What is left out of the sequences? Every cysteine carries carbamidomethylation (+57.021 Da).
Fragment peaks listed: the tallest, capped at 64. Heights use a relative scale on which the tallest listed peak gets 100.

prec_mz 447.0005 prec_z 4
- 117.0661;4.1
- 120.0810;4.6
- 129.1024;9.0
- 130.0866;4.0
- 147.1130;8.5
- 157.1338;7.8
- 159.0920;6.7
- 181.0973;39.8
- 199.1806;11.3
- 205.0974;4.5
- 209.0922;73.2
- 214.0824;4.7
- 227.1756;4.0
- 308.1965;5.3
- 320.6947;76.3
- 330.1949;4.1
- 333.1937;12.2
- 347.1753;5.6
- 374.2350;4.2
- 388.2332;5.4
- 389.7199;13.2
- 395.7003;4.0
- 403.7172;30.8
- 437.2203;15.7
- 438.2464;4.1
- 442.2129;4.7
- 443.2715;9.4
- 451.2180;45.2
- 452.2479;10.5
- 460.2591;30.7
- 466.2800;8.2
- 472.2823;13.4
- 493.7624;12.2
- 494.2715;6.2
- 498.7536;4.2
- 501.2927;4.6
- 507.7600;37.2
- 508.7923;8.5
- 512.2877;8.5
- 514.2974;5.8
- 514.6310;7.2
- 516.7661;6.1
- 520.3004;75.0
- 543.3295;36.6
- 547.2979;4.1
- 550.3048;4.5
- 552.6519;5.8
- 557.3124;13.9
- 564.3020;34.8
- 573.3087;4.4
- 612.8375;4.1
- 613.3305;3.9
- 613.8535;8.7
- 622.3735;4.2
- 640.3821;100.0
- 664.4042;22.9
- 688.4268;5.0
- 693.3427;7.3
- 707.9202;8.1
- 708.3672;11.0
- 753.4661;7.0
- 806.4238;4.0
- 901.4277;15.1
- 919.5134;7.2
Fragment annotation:
* 147.11 = y(1) +K
* 333.19 = y(2) +W
* 543.33 = y(4) +PL
* 640.38 = y(5) +P
* 320.69 = y(5)^2
* 753.47 = y(6) +L
* 664.40 = y(11)^2
* 443.27 = y(11)^3
* 707.92 = y(12)^2 +S
* 472.28 = y(12)^3
* 501.29 = y(13)^3 +S
* 520.30 = y(14)^3 +G
* 552.65 = y(15)^3 +P
* 516.77 = b(10)^2
* 573.31 = b(11)^2 +L
* 129.10 = y(1)-H2O
* 130.09 = y(1)-NH3
* 209.09 = b(2)-H2O
* 901.43 = b(9)-H2O
* 451.22 = b(9)-H2O^2
* 507.76 = b(10)-H2O^2
* 564.30 = b(11)-H2O^2
* 199.18 = int LL-CO
* 227.18 = int LL
* 308.20 = int LPP
* 688.43 = int PARHLL
* 159.09 = Imm-W
Putative peptide: EPGSSPARHLLPPLWK
P(correct): 0.99
Modified residues: none | Formula: C83H129N23O21 | Precursor mass error: -0.2 ppm | Bond coverage: 10 of 15

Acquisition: Experimental condition: run type: standard. Note that fragmentation was by HCD. No biological sample was used; the peptides were synthesised.